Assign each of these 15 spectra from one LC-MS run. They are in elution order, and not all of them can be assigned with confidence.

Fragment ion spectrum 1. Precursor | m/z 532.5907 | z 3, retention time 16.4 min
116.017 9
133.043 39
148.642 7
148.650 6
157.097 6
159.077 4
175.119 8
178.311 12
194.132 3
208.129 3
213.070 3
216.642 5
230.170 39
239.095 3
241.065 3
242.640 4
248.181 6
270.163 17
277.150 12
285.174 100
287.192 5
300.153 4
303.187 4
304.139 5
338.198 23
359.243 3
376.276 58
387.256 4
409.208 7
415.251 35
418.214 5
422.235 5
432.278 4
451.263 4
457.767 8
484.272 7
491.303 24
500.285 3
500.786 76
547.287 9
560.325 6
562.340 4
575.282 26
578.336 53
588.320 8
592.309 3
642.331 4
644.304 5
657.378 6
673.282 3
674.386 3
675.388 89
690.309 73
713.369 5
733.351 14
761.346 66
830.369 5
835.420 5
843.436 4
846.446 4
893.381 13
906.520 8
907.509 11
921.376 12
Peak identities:
ion	m/z
imm(C(cam))	133.043
tag ion	230.170
b1	287.192
y4^2	338.198
y1	376.276
a2	387.256
y5-H2O^2	409.208
b2	415.251
y5^2	418.214
y2	491.303
a3	547.287
y3-H2O	560.325
b3	575.282
y3	578.336
y4-H2O	657.378
b4-NH3	673.282
y4	675.388
b4	690.309
a5	733.351
b5	761.346
y5	835.420
a6	893.381
b6	921.376
Best hit: [TMT6plex]-GQC[Carbamidomethyl]N[Deamidated]AC[Carbamidomethyl]PSDK[TMT6plex], confident, 99%
Cleavages seen: 9 of 9
Protein's organism: Arabidopsis thaliana

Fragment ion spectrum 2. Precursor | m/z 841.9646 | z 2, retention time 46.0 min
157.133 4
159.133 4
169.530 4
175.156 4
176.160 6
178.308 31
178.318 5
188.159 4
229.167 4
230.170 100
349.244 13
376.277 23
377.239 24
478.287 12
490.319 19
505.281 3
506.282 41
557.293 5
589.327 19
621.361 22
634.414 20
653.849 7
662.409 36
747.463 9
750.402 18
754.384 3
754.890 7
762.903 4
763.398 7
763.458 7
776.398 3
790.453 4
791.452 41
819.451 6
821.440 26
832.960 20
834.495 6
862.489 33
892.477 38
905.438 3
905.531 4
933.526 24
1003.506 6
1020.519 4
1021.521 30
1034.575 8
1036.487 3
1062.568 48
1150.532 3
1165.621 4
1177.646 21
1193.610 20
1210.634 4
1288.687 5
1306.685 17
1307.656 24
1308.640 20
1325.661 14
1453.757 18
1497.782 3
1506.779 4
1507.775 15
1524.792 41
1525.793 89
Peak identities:
ion	m/z
tag ion	230.170
a1	349.244
y1	376.277
b1	377.239
a2	478.287
y2	490.319
b2	506.282
y9^2	589.327
y3	621.361
y10^2	653.849
p-H2O^2	832.960
a8	1034.575
b8	1062.568
a9	1165.621
y9	1177.646
b9	1193.610
y10-H2O	1288.687
y10	1306.685
b10	1307.656
Best hit: [TMT6plex]-FEALSN[Deamidated]GLMNK[TMT6plex], likely, 75% or another sequence or form, unlikely, 25%

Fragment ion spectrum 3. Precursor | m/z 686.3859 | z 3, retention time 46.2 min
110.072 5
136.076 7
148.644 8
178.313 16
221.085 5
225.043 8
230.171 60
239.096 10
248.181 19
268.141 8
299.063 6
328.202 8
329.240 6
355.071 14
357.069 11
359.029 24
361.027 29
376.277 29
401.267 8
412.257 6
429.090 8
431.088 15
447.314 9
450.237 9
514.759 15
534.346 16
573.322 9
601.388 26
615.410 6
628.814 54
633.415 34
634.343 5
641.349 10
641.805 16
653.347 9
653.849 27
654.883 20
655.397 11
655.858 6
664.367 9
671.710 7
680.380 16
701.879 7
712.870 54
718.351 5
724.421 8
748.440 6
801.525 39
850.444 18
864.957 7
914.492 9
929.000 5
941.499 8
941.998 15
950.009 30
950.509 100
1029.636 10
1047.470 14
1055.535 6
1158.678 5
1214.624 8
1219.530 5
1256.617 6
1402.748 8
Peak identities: -
Best hit: unassigned

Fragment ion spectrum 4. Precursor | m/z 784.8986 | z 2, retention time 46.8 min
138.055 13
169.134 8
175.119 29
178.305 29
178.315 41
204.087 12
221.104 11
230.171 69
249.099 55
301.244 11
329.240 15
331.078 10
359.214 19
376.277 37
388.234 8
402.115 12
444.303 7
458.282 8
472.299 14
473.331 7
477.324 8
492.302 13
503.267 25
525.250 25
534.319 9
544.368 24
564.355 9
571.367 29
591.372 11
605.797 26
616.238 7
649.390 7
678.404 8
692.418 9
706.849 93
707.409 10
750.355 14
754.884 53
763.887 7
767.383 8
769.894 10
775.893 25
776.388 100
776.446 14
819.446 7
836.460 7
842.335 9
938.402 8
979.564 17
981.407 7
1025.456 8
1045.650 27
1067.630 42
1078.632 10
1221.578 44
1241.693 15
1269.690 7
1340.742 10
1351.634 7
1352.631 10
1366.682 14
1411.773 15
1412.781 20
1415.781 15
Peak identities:
ion	m/z
y1	175.119
tag ion	230.171
b1	359.214
a2	444.303
b2	472.299
b3	571.367
y10^2	605.797
y6	750.355
p-H2O^2	775.893
p-NH3^2	776.388
b5	819.446
y8-NH3	981.407
Best hit: [TMT6plex]-EIVPENPNSYR + a sodium ion in place of a proton (+21.982 Da) (site open), possible, 45% or another sequence or form, possible, 55%

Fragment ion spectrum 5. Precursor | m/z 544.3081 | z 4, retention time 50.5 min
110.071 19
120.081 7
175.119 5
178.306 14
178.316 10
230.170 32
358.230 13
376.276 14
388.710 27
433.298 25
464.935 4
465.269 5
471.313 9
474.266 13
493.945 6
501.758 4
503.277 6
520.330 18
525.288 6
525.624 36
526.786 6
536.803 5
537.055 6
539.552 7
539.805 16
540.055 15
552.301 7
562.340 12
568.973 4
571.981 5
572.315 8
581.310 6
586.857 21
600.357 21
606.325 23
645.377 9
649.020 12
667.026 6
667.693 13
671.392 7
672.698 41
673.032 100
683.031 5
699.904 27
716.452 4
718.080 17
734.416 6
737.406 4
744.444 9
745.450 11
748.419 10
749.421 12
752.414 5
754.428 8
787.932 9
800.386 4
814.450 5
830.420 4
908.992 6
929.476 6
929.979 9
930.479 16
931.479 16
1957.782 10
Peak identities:
ion	m/z
imm(F)	120.081
tag ion	230.170
b1	358.230
y1	376.276
y2	433.298
b2	471.313
y7^2	501.758
y3	520.330
y11^3	525.624
p-H2O^4	539.805
p-NH3^4	540.055
b7^2	586.857
b3	600.357
b4	671.392
y5-NH3	737.406
y10^2	752.414
y5	754.428
y11^2	787.932
y13^2	908.992
Best hit: [TMT6plex]-QLEASGK[TMT6plex]PESFSGK[TMT6plex], carrying a sodium ion in place of a proton (+21.982 Da) at an undetermined site, probable, 90%

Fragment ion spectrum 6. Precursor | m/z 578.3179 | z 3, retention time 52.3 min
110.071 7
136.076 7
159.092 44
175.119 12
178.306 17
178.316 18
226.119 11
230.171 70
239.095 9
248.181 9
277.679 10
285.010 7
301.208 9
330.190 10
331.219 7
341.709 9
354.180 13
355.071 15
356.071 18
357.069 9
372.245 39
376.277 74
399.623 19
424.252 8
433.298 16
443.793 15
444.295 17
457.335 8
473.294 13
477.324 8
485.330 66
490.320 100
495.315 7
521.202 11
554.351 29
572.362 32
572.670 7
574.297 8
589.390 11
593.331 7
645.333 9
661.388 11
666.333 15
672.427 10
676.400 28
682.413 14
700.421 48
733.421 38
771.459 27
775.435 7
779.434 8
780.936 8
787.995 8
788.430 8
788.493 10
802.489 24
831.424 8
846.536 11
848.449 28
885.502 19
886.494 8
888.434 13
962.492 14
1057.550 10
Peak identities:
ion	m/z
imm(W)	159.092
tag ion	230.171
b1	301.208
y3-NH3^2	330.190
b2	372.245
y1	376.277
a3	457.335
y2-NH3	473.294
b3	485.330
y2	490.320
b4-H2O	554.351
b4	572.362
a5	672.427
y3	676.400
b5-H2O	682.413
b5	700.421
y4	733.421
b6	771.459
y5-NH3	831.424
y5	848.449
b7	885.502
y6	962.492
b9	1057.550
Best hit: [TMT6plex]-AALSQANN[Deamidated]GWNK[TMT6plex], confident, 99%
Cleavages seen: 11 of 11
Protein's organism: Arabidopsis thaliana

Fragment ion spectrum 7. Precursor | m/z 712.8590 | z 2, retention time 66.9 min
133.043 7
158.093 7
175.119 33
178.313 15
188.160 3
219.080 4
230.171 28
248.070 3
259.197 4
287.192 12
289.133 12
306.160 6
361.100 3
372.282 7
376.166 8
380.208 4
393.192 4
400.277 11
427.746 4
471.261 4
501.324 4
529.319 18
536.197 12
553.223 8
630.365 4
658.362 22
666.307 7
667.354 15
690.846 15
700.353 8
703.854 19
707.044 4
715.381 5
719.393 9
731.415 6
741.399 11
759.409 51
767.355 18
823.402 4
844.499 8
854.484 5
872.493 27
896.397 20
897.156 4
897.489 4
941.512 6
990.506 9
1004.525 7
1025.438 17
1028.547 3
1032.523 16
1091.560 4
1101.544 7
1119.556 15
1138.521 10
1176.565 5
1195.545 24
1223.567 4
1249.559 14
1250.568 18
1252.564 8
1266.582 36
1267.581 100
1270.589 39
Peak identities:
ion	m/z
imm(C(cam))	133.043
y1-NH3	158.093
y1	175.119
internal SM	219.080
tag ion	230.171
internal C[Carbamidomethyl]S	248.070
a1	259.197
b1	287.192
y2-NH3	289.133
y2	306.160
a2	372.282
y3-NH3	376.166
y3	393.192
b2	400.277
a3	501.324
b3	529.319
y4-NH3	536.197
y4	553.223
a4	630.365
b4	658.362
y5	666.307
p-H2O^2	703.854
a5	731.415
b5-H2O	741.399
b5	759.409
y6	767.355
a6	844.499
b6-H2O	854.484
b6	872.493
y7	896.397
a7	1004.525
y8	1025.438
b7	1032.523
a8	1091.560
b8-H2O	1101.544
b8	1119.556
y9	1138.521
Best hit: [TMT6plex]-GLEETIC[Carbamidomethyl]SMR, confident, 99%
Cleavages seen: 9 of 9
Peptide ends: one end was not made by the enzyme

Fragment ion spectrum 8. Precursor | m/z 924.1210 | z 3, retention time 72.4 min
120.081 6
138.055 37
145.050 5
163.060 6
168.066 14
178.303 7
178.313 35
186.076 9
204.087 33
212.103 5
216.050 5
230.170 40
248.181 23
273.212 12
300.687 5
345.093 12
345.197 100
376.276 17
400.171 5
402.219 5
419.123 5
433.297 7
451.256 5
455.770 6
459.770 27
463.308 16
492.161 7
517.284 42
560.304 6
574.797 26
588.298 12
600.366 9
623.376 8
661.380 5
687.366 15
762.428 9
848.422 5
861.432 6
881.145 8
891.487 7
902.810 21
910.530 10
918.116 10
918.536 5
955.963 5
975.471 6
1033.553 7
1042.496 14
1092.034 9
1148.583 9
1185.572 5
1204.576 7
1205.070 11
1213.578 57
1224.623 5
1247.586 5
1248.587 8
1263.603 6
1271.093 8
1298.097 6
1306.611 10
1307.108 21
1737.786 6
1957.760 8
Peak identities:
ion	m/z
imm(F)	120.081
tag ion	230.170
b1	345.197
y1	376.276
b2	402.219
y2	433.297
y6-NH3^2	451.256
y6^2	459.770
y7^2	517.284
a3	560.304
y8^2	574.797
b3	588.298
y4	661.380
b4	687.366
y5	762.428
b6	861.432
p-H2O^3	918.116
y6	918.536
b7	975.471
y7	1033.553
y17^2	1042.496
y18^2	1092.034
y8	1148.583
y20-H2O^2	1204.576
y20-NH3^2	1205.070
y20^2	1213.578
b10	1247.586
y9	1263.603
b14	1737.786
Best hit: [TMT6plex]-N[Deamidated]GWVSSNTGNFLDDDRTNNGK[TMT6plex], confident, 99%
Cleavages seen: 15 of 20

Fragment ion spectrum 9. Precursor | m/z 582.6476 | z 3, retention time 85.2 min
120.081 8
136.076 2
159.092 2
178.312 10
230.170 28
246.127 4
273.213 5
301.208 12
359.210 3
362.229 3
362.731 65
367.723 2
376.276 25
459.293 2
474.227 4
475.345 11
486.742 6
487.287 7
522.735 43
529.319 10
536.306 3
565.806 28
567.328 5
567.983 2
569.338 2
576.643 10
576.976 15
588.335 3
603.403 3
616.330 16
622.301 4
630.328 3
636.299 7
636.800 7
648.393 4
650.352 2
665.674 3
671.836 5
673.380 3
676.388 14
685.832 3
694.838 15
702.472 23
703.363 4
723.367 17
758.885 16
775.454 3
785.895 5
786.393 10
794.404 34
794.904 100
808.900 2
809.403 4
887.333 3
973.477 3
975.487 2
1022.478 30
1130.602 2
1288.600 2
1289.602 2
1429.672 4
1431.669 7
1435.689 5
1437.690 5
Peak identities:
ion	m/z
imm(F)	120.081
imm(W)	159.092
tag ion	230.170
a1	273.213
b1	301.208
y1	376.276
a2	459.293
y2	475.345
b2	487.287
y8^2	565.806
p-H2O^3	576.643
p-NH3^3	576.976
a3	588.335
y3	603.403
b3	616.330
y9^2	630.328
y4	702.472
b4	703.363
y10^2	723.367
y8	1130.602
Best hit: [TMT6plex]-AWESFGDVQVK[TMT6plex] and a sodium ion in place of a proton (+21.982 Da), position not fixed by the fragments, probable, 90%
Protein's organism: Arabidopsis thaliana

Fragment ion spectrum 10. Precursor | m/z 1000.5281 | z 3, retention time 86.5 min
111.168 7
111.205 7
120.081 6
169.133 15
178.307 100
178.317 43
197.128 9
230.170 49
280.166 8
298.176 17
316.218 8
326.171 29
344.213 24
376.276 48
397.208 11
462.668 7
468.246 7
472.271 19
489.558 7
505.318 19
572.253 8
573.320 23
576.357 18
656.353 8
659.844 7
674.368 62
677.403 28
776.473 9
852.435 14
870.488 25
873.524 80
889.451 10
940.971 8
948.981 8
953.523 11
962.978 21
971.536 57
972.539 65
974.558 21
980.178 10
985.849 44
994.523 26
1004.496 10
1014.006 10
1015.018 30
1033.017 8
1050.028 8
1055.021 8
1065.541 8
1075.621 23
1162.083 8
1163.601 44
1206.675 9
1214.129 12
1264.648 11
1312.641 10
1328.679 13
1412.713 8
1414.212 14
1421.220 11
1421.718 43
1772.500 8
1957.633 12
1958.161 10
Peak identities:
ion	m/z
imm(F)	120.081
internal PV-CO	169.133
internal PV	197.128
tag ion	230.170
y3-NH3^2	280.166
internal TPV	298.176
a1	316.218
internal PVE	326.171
b1	344.213
y1	376.276
internal PVEA	397.208
internal PVEAA	468.246
b2	472.271
y2	505.318
b3	573.320
y3	576.357
b4-H2O	656.353
b4	674.368
y4	677.403
y5	776.473
y14^2	852.435
b6	870.488
y6	873.524
b7-H2O	953.523
b7	971.536
b7 isotope	972.539
p-H2O^3	994.523
y17^2	1015.018
y18^2	1065.541
y8	1075.621
y20^2	1163.601
y21^2	1214.129
y22^2	1264.648
y23^2	1328.679
Best hit: [TMT6plex]-NQTTPVTPVEAAFSTETTPVTAEK[TMT6plex] + a sodium ion in place of a proton (+21.982 Da) (site open), probable, 90%

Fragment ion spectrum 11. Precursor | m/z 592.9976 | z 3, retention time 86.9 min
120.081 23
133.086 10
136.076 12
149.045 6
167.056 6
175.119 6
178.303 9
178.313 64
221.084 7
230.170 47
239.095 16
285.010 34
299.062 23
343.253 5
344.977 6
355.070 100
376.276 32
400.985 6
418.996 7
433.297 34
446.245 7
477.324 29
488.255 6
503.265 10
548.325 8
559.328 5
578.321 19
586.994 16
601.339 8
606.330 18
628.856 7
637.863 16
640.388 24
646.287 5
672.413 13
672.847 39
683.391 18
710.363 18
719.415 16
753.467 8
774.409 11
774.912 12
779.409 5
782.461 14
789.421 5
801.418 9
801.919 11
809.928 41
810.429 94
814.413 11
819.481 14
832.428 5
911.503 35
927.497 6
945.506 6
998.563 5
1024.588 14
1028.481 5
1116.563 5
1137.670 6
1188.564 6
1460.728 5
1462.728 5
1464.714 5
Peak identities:
ion	m/z
imm(Y)	136.076
tag ion	230.170
y1	376.276
y2	433.297
b3	503.265
p-H2O^3	586.994
y9-H2O^2	628.856
y9^2	637.863
y4	683.391
b5	779.409
y7	998.563
Best hit: [TMT6plex]-GSELYTTLIDGK[TMT6plex], carrying a sodium ion in place of a proton (+21.982 Da) at an undetermined site, possible, 40% or another sequence or form, possible, 60%

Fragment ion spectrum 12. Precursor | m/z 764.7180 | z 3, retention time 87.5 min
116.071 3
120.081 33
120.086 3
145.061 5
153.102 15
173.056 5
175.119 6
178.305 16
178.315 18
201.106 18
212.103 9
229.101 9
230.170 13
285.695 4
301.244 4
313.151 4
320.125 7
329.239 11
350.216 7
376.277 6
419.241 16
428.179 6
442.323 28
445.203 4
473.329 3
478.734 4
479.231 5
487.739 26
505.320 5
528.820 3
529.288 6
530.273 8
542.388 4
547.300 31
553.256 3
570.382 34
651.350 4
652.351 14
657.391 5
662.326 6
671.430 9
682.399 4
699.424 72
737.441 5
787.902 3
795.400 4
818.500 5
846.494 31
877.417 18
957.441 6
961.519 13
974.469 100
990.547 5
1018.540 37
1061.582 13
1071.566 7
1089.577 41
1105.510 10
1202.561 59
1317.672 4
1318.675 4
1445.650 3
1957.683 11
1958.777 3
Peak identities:
ion	m/z
imm(F)	120.081
internal N[Deamidated]G-CO	145.061
internal N[Deamidated]G	173.056
y1	175.119
internal PM-CO	201.106
internal PN	212.103
internal PM	229.101
tag ion	230.170
a1	301.244
internal PNT	313.151
internal FN[Deamidated]G	320.125
b1	329.239
y3	419.241
internal PNTD	428.179
b2	442.323
y8-H2O^2	478.734
y8-H2O^2 isotope	479.231
y8^2	487.739
y4-H2O	529.288
y4-NH3	530.273
a3	542.388
y4	547.300
y9^2	553.256
b3	570.382
y5	662.326
a4	671.430
b4-NH3	682.399
b4	699.424
a5	818.500
b5	846.494
y7	877.417
y8-NH3	957.441
b6	961.519
y8	974.469
a7	990.547
b7	1018.540
a8	1061.582
b8-H2O	1071.566
b8	1089.577
y9	1105.510
y10	1202.561
b10	1317.672
b10 isotope	1318.675
y13	1445.650
Best hit: [TMT6plex]-VLQEFN[Deamidated]GAPMPNTDQPFR with an M+1 precursor, probable, 90%
Cleavages seen: 15 of 17

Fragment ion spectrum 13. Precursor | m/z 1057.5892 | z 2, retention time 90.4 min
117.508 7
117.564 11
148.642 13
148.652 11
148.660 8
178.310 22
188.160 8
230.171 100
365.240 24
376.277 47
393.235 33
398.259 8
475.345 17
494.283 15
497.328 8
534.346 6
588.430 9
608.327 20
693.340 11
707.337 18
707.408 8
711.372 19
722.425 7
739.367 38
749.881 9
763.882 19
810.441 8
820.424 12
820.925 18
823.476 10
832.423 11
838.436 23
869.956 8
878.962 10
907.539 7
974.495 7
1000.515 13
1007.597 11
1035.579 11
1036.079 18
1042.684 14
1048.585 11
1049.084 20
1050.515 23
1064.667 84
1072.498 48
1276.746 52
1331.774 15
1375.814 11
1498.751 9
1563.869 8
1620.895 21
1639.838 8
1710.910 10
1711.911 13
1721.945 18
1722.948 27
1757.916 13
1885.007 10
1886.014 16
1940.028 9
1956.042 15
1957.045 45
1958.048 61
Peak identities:
ion	m/z
tag ion	230.171
a1	365.240
y1	376.277
b1	393.235
y2	475.345
b2	494.283
y3	588.430
b4	608.327
a5	711.372
b5	739.367
a6	810.441
b6-H2O	820.424
b6	838.436
y7	1042.684
p-H2O^2	1048.585
p-NH3^2	1049.084
b8	1072.498
y9	1276.746
y10	1375.814
y12	1563.869
y13	1620.895
b13	1639.838
y14	1721.945
y14 isotope	1722.948
Best hit: [TMT6plex]-YTGGMVPDVNQIIVK[TMT6plex] plus a sodium ion in place of a proton (+21.982 Da), site not determined, probable, 90%

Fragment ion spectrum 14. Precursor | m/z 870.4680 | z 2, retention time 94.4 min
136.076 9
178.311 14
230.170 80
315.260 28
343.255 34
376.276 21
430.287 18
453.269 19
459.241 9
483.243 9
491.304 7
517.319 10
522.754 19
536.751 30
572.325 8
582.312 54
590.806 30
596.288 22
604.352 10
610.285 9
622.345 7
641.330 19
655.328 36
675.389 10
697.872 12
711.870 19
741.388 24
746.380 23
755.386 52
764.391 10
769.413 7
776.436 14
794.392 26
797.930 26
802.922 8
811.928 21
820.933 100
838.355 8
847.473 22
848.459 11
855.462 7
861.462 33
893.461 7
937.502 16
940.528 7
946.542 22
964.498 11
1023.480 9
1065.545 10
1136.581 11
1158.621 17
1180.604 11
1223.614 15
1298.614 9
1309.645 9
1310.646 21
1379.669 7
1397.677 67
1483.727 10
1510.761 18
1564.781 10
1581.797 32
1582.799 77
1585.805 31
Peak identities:
ion	m/z
tag ion	230.170
a1	315.260
b1	343.255
b2	430.287
b3	517.319
y5	582.312
b4	604.352
b5	675.389
b6	776.436
y7	794.392
b7	847.473
p-H2O^2	861.462
y8	893.461
b8	946.542
y9	964.498
y10	1065.545
y11	1136.581
b10	1158.621
y12	1223.614
b11	1309.645
y13	1310.646
y14-H2O	1379.669
y14	1397.677
Best hit: [TMT6plex]-LSSSATAVPDELSLV with a sodium ion in place of a proton (+21.982 Da) (unlocalised), probable, 90%

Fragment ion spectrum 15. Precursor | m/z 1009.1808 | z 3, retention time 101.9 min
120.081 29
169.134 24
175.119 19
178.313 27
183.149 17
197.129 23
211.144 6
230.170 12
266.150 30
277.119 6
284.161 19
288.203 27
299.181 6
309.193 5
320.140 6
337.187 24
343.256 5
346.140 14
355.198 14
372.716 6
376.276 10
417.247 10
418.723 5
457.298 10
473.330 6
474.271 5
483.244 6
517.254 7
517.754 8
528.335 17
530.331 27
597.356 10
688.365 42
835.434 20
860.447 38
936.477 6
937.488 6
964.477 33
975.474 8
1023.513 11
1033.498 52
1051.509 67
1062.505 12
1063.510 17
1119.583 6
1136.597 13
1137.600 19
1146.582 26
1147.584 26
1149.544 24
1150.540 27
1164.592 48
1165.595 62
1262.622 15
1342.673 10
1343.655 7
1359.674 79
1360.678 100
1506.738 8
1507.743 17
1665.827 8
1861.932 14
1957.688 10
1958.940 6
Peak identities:
ion	m/z
imm(F)	120.081
internal PV-CO	169.134
y1	175.119
internal IP-CO	183.149
internal PV	197.129
internal IP	211.144
tag ion	230.170
internal PVS-H2O	266.150
internal FE	277.119
internal PVS	284.161
y2	288.203
b1	343.256
internal PVSA	355.198
y3	417.247
b2	457.298
b3	528.335
y4	530.331
b4	688.365
b5	835.434
y7	860.447
a6	936.477
a6 isotope	937.488
b6	964.477
y8	975.474
a7	1023.513
b7-H2O	1033.498
b7	1051.509
y9	1062.505
y9 isotope	1063.510
a8	1136.597
a8 isotope	1137.600
b8-H2O	1146.582
b8-H2O isotope	1147.584
y10	1149.544
y10 isotope	1150.540
b8	1164.592
b8 isotope	1165.595
y11	1262.622
y12	1359.674
y12 isotope	1360.678
y13	1506.738
y13 isotope	1507.743
Best hit: [TMT6plex]-LNAC[Carbamidomethyl]FESIPVSAFPLSSDSQDIEIR with an M+1 precursor, confident, 99%
Cleavages seen: 19 of 24

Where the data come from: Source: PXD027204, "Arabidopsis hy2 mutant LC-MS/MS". The specimen is from Arabidopsis thaliana. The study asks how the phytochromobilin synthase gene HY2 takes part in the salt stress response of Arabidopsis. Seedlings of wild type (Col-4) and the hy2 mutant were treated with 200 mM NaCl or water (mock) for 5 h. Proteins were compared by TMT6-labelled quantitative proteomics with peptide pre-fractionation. Experimental condition: strain: Col-4; material: seedlings; genotype: wild type; medium: half-strength Murashige and Skoog, 1% sucrose, agar; fraction: 5. Protein digestion was performed with trypsin. Instrument: Orbitrap Fusion Lumos; fragmentation: HCD.